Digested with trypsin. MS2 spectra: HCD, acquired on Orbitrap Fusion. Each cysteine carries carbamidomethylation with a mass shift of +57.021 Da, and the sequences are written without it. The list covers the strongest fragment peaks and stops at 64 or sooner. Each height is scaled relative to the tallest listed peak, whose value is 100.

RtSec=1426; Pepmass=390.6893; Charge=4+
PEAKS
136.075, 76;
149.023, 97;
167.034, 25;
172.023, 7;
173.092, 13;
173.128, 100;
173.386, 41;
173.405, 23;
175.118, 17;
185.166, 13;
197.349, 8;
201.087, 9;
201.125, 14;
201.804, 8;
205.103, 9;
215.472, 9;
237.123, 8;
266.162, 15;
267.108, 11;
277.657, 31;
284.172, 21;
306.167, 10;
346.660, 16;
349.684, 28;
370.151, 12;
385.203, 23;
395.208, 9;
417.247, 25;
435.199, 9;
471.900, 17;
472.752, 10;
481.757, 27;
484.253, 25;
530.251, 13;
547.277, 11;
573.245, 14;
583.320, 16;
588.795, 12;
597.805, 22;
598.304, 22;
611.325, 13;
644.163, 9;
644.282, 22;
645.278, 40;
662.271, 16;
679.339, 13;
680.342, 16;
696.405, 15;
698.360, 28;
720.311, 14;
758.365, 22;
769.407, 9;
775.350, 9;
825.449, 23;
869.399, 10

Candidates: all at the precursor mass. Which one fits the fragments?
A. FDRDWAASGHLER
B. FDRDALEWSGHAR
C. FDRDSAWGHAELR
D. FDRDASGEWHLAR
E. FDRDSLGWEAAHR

Which one? A, FDRDWAASGHLER. b and y ions matched to peaks: 9 for A, 1 for B, 3 for C, 2 for D and 1 for E.

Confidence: very high, 99%
Ions assigned: y1 at 175.118, y3 at 417.247, y4 2+ at 277.657, y5 at 611.325, y5 2+ at 306.167, y6 at 698.360, y6 2+ at 349.684, y7 2+ at 385.203, b5 at 720.311